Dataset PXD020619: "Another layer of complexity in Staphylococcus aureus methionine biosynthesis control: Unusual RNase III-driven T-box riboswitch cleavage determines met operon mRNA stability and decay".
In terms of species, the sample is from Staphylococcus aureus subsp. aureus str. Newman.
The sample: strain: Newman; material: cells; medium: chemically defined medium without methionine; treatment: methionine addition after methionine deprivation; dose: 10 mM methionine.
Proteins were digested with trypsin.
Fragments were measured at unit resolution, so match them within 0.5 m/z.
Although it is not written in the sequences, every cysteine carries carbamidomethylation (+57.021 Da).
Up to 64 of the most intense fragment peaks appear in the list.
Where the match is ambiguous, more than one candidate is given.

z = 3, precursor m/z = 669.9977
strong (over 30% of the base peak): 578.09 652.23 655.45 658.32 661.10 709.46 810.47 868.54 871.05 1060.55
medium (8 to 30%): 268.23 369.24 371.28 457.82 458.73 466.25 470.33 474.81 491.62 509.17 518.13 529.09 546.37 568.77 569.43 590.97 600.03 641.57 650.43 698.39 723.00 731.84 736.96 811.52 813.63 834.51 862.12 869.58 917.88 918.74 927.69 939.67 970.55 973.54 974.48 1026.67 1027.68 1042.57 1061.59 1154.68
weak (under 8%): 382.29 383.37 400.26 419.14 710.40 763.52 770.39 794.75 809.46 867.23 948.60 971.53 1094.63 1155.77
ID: K[Label:13C(6)15N(2)]HFDLNGQSYTYYDLK[Label:13C(6)15N(2)] [0.99]
Chemical formula: C80[13C]12H130N18[15N]4O28; Calculated mass: 2006.9709 Da; Error: +0.2 ppm; Explained intensity: 40%; Cleavages seen: 10 of 15; Source protein: Aconitate hydratase A (acnA, P63433); Residues: 11-26; Protein's organism: Staphylococcus aureus
What each peak is:
* 810.47 = y6
* 871.05 = b14^2
* 709.46 = y5
* 1060.55 = y8
* 862.12 = b14-18^2
* 973.54 = y7
* 641.57 = b11-18^2
* 927.69 = b15^2 or y15-18^2
* 590.97 = b10-18^2
* 600.03 = b10^2
* 650.43 = b11^2
* 811.52 = y6 iso1
* 474.81 = b8^2
* 723.00 = b12-18^2
* 546.37 = y4
* 1061.59 = y8 iso1
* 268.23 = y2
* 813.63 = b13^2
* 736.96 = y12^2
* 974.48 = y7 iso1
* 731.84 = b12^2
* 763.52 = b6
* 794.75 = y13^2
* 948.60 = b8
* 710.40 = y5 iso1
* 382.29 = b6^2